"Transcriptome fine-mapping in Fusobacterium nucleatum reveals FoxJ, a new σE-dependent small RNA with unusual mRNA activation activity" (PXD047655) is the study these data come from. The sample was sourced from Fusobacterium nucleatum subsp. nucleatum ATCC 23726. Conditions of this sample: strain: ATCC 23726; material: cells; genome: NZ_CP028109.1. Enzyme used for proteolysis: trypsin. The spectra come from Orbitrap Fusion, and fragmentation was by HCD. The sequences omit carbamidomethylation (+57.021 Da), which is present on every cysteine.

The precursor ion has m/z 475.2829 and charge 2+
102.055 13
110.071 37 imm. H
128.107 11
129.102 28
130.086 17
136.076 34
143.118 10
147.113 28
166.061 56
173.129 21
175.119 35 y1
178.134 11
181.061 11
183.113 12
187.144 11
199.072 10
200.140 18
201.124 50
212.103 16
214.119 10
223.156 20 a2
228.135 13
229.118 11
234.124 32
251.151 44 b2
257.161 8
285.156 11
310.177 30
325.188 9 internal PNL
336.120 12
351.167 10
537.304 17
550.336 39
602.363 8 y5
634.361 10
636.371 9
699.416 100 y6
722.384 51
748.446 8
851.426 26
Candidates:
1) IHPNLSIR | 90%
Chemical formula: C42H72N14O11; Intensity explained: 28%; Bonds covered: 3 of 7; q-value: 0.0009; Precursor neutral mass: 948.551 Da